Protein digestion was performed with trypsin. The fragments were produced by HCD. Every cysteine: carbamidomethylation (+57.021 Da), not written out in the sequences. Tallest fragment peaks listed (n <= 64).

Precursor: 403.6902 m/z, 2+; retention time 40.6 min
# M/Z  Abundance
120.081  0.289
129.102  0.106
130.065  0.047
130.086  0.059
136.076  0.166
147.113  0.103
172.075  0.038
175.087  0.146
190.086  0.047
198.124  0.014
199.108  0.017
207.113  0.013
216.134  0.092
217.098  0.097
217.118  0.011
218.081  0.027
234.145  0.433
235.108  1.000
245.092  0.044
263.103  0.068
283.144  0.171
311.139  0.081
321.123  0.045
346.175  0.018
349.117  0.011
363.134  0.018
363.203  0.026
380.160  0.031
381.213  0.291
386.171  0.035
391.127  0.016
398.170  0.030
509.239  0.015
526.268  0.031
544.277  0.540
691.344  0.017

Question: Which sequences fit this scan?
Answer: {"DFYFSK": "confident, 99%"}

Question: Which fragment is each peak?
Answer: y1 (147.113) | y2 (234.145) | y3 (381.213) | y4 (544.277) | y5 (691.344) | y5++ (346.175) | b2 (263.103) | y1-H2O (129.102) | y1-NH3 (130.086) | y2-H2O (216.134) | y2-NH3 (217.118) | y3-H2O (363.203) | y4-H2O (526.268) | b2-H2O (245.092) | a2 (235.108) | a3 (398.170) | internal FY-CO (283.144) | internal FY (311.139) | immonium F (120.081) | immonium Y (136.076)

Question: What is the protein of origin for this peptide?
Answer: Microtubule-associated protein RP/EB family member 3 (MAPRE3, Q9UPY8), residues 224 to 229.

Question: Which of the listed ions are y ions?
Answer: y1, y2, y3, y4 and y5.

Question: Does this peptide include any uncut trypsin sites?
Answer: No.